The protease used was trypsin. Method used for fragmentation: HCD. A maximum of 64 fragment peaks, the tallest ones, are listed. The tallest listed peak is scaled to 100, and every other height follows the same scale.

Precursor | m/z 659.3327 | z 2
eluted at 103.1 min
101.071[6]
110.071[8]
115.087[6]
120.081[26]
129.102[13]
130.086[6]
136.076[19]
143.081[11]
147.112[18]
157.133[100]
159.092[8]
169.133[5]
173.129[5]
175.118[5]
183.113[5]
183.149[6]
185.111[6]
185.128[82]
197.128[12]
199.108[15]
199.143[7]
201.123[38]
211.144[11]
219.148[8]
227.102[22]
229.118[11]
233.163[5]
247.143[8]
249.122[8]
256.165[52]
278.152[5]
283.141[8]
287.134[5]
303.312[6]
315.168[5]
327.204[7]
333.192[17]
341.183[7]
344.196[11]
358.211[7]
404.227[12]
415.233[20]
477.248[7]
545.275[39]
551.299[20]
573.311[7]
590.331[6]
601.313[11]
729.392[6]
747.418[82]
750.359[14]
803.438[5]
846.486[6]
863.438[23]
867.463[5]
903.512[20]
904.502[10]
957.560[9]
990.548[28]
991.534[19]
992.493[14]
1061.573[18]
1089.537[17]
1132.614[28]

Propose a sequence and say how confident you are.
DLPELC[+57.0215]IAQMK [99%]

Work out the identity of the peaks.
immonium Q = 101.071, y1-H2O = 129.102, y1-NH3 = 130.086, y1 = 147.112, a2 = 201.123, b2 = 229.118, y2 = 278.152, y4 = 477.248, y9 2+ = 545.275, y5-NH3 = 573.311, y5 = 590.331, y6 = 750.359, y7 = 863.438, y8 = 992.493, y9 = 1089.537

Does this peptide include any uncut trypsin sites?
No, none.